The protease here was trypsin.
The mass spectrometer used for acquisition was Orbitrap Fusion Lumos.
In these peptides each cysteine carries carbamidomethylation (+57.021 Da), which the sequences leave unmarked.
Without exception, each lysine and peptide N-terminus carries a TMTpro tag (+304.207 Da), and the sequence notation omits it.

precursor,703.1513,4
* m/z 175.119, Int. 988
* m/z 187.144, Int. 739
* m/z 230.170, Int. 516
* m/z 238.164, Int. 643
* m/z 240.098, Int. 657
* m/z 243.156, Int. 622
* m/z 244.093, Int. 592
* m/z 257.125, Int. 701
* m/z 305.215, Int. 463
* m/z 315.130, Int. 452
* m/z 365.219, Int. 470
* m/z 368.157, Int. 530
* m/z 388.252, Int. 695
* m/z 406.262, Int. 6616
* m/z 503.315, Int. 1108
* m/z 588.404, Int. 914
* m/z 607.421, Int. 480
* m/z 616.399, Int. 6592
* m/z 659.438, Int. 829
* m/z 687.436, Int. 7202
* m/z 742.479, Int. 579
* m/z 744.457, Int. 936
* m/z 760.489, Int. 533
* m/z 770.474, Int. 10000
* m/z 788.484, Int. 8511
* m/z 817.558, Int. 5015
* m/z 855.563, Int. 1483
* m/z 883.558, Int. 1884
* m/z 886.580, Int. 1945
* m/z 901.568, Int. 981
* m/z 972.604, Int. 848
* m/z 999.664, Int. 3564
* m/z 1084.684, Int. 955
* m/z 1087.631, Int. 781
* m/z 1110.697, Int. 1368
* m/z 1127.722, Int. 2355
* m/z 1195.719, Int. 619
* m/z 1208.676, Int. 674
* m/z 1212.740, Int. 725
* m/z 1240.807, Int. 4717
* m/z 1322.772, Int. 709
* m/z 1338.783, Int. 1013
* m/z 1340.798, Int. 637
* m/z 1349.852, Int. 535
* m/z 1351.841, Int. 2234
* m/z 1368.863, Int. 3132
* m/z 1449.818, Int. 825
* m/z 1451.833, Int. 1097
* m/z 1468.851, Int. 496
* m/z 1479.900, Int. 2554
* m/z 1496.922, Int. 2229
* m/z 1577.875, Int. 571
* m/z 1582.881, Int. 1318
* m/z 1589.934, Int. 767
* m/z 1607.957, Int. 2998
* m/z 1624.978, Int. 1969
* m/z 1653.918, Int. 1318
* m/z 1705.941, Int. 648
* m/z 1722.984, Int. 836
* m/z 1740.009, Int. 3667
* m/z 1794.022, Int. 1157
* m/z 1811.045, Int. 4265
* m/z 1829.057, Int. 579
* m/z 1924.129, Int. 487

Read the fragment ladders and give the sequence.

A neutral mass of 2808.576 Da follows from the precursor at m/z 703.1513 with charge 4+.

From the C-terminus, the y series, with water plus one proton (19.018) as its origin:
y1 175.119: +156.101 = R
y2 607.421: +432.302 = K(+304.21)
y4 817.558: +210.137 = possibly L/I + P
y ion 1338.783: +521.225 = an unresolved gap
Gap between the last y ion and the whole peptide (MH+): 1470.80 = an unresolved gap

b series, N-terminal residue first, counted from a proton (1.007):
b1 406.262: +405.255 = T with the terminal +304.21
b2 503.315: +97.053 = P
b3 616.399: +113.084 = L/I
b4 687.436: +71.037 = A
b5 788.484: +101.048 = T
b6 901.568: +113.084 = L/I
b7 972.604: +71.036 = A
b8 1087.631: +115.027 = D

Joining the ladders at b 1087.631 and y 1338.783: 384.18 = an unresolved gap

What the steps support is TPLATLAD<gap 384.18><gap 521.225><gap 210.137>KR; they leave the rest open. L is written for L/I.

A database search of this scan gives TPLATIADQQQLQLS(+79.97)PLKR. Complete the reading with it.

The gap of 384.18 is QQQ, calculated 384.176.
The gap of 521.225 is LQLS(+79.97), calculated 521.225.
The gap of 210.137 is PL, calculated 210.137.
The whole peptide comes to 2808.576 Da, against 2808.576 measured.

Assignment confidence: near certain
Peaks accounted for: y(1) at 175.119, int(DQ) at 244.093, int(QQ) at 257.125, whole tag at 305.215, int(ADQ) at 315.130, b(1) at 406.262, b(2) at 503.315, a(3) at 588.404, y(2) at 607.421, b(3) at 616.399, a(4) at 659.438, b(4) at 687.436, a(5) at 760.489, b(5)-H2O at 770.474, b(5) at 788.484, y(4) at 817.558, b(6)-H2O at 883.558, y(5)-H3PO4 at 886.580, b(6) at 901.568, b(7) at 972.604, y(6)-H3PO4 at 999.664, b(8) at 1087.631, y(7)-H3PO4 at 1127.722, y(7)-NH3 at 1208.676, y(8)-H3PO4 at 1240.807, y(8) at 1338.783, y(9)-H3PO4 at 1368.863, y(9)-NH3 at 1449.818, y(10)-H3PO4 at 1496.922, y(10)-NH3 at 1577.875, y(11)-H3PO4 at 1624.978, y(11)-NH3 at 1705.941, y(12)-H3PO4 at 1740.009, y(13)-H3PO4 at 1811.045, y(14)-H3PO4 at 1924.129